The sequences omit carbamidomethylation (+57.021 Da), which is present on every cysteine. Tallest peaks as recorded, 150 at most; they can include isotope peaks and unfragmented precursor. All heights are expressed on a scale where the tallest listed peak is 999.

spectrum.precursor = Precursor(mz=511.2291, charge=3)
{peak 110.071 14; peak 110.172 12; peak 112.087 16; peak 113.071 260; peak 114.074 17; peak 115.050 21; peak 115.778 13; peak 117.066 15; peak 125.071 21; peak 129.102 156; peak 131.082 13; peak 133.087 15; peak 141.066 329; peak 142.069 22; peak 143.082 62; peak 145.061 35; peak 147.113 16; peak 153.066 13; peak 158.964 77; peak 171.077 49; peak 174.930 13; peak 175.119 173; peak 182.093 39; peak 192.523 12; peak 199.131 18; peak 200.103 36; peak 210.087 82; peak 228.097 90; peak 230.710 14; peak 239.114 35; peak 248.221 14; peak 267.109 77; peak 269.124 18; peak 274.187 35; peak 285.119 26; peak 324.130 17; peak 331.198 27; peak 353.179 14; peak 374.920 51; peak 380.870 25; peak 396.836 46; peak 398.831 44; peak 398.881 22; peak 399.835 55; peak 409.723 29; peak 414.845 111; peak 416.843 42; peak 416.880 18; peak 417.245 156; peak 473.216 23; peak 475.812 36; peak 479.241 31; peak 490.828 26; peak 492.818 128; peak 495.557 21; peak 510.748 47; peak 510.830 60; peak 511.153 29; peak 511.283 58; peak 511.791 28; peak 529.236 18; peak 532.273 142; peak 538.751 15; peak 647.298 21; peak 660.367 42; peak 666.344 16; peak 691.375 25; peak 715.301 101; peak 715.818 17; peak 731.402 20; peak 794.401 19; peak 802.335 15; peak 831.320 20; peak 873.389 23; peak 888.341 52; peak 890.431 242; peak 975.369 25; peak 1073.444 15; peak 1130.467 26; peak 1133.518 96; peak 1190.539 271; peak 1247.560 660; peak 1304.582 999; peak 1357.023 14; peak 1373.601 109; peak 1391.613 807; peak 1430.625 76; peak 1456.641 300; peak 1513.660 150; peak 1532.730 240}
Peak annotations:
ion	m/z
y1 +R	175.12
y3 +IE	417.25
y4 +D	532.27
y5 +D	647.30
y7 +SR	890.43
y9 2+ +GE	538.75
y10 +G	1133.52
y11 +G	1190.54
y12 +G	1247.56
y13 +G	1304.58
y14 +S	1391.61
b2 +(+26)-GG	141.07
b3 +S	228.10
b4 +G	285.12
y14-H2O	1373.60
y15-H2O	1430.63
y15-H2O 2+	715.82
b3-H2O	210.09
b4-H2O	267.11
b5-H2O	324.13
a2	113.07
a3	200.10
int GG	115.05
int GS-CO	117.07
int GS	145.06
immonium R-NH3	112.09
a2 isotope	114.07
b2 isotope	142.07
Possible identities:
- (+26)-GGSGGGGGESRDDIER, 85%
- anything else, 15%
PTMs: an acetaldehyde adduct on the N-terminus; Error: -0.3 ppm; Matched intensity: 64%; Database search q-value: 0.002; Source protein: Putative ammonia monooxygenase-associated protein (amoX, A0A060HKG4); Protein positions: 14-29; Measured neutral mass: 1530.665 Da

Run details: Sample: Nitrososphaera viennensis EN76. The sample: strain: EN76; material: membrane fraction; medium: freshwater medium with ammonium chloride and pyruvate; setting: continuous bioreactor culture; extract: n-dodecyl-beta-D-maltoside solubilised membrane proteins, gel bands. The protein sample was treated with trypsin for digestion. Instrument of acquisition: Q Exactive HF. The software merged each recognised isotope cluster into one peak at charge 1.